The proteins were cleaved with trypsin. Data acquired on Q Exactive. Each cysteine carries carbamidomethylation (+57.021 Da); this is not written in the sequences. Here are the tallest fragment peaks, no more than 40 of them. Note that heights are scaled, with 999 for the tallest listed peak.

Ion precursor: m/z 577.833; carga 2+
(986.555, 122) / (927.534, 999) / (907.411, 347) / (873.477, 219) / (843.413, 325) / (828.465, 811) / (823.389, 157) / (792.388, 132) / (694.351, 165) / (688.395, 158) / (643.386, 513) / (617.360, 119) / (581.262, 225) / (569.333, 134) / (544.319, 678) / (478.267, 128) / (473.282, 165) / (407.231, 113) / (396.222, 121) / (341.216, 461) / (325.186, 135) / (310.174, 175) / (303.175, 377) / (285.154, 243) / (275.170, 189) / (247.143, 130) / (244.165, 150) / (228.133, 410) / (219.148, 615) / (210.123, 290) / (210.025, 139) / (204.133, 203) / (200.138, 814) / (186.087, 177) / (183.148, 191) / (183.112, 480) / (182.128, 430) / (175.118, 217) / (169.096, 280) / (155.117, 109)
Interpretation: QVVGQVAANIR
Assignment confidence: confident
Modifications: none
Elemental formula: C49H87N17O15
Theoretical neutral mass: 1153.6568 Da
Neutral mass: 1153.651 Da
What each peak is:
y1+ 175.118
y4+ 473.282
y5+ 544.319
y6+ 643.386
y8+ 828.465
y9+ 927.534
b2+ 228.133
b2-H2O+ 210.123
b3-NH3+ 310.174
a2+ 200.138
internal GQ 186.087
internal VGQ 285.154